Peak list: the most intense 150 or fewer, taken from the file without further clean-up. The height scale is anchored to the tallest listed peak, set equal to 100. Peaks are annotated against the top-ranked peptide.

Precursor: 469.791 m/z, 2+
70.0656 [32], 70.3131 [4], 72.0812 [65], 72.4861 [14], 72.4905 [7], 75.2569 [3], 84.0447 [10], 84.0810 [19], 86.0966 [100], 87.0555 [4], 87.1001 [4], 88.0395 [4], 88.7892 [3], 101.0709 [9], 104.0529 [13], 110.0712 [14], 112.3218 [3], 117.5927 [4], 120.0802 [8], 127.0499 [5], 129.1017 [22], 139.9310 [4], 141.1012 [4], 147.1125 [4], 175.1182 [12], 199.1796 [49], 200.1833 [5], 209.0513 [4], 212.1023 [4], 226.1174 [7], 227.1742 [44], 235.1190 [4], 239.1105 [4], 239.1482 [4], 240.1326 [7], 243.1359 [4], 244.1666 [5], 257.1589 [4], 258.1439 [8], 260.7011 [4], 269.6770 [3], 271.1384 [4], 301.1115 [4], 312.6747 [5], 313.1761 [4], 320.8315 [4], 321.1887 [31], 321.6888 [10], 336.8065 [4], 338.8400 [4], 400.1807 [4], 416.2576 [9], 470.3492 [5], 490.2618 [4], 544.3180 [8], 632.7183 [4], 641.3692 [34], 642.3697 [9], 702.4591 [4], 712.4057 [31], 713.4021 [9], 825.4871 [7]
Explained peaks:
y_1+: 175.1182
y_4+: 416.2576
y_5+: 544.3180
y_6+: 641.3692
y_6++: 321.1887
y_7+: 712.4057
y_8+: 825.4871
b_2+: 227.1742
y_6-NH3++: 312.6747
a_2+: 199.1796
PQ internal: 226.1174
imm(P): 70.0656
imm(Q-NH3): 84.0447
imm(L/I): 86.0966
imm(Q): 101.0709
imm(L/I) isotope: 87.1001
a_2+ isotope: 200.1833
y_6++ isotope: 321.6888
y_6+ isotope: 642.3697
Proposed peptide: ILAPQAGLR (0.99)
Modified residues: none | Chemical formula: C42H75N13O11 | Calculated mass: 937.5709 Da | Protein: Riboflavin biosynthesis protein (ribF, A0A0K2GC60) | Protein positions: 60-68 | Precursor neutral mass: 937.567 Da | Order not fixed by the main ion series: A6-L8

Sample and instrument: The sample was obtained from Nitrospira moscoviensis. The proteins were cleaved with trypsin. MS used: Q Exactive.